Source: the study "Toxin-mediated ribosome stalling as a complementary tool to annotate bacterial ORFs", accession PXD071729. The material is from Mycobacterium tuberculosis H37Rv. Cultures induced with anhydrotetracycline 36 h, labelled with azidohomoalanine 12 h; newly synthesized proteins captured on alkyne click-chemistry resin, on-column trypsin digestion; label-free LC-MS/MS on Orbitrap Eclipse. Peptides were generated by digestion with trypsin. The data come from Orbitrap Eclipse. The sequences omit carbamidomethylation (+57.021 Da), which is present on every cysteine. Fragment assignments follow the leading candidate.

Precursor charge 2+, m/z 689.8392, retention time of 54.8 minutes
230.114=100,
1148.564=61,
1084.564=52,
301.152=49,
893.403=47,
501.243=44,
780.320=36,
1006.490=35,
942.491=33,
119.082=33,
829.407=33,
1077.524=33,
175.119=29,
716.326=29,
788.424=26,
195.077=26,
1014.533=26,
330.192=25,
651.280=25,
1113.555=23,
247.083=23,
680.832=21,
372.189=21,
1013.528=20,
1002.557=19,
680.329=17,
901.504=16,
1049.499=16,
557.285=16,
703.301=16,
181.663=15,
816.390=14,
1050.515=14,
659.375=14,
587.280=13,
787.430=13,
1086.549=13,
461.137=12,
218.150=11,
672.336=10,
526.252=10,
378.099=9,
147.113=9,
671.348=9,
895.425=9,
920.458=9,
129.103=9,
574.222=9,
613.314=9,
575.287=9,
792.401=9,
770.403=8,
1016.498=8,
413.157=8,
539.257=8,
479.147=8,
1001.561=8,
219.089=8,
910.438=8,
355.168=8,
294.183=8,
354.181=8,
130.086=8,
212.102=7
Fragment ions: 175.12 = y1 +R | 501.24 = y4 +PND | 703.30 = y6 +SD | 816.39 = y7 +L | 1016.50 = y9 +SL | 1113.56 = y10 +P | 557.29 = y10(2+) | 680.83 = prec-H2O(2+)
Interpretation: QHPSLLSDPNDR (confidence 0.90)
Mods: none; Formula: C57H91N19O21; Precursor error: +0.1 ppm; Share of listed intensity explained: 13%; From protein: Uncharacterized protein Rv0502 (Rv0502, P9WKT1); Residues: 36-47; Taxon: Mycobacterium tuberculosis; Order taken from the database: Q1-H2, S4-L5, S7-D8, P9-D11
Likely interfering peptide: TQAALLEAM(ox)EER (2+, m/z 689.34): 230.11 = b2 | 301.15 = b3 | 372.19 = b4 | 651.28 = y5 | 780.32 = y6 | 893.40 = y7 | 1006.49 = y8 | 1077.52 = y9 | 1148.56 = y10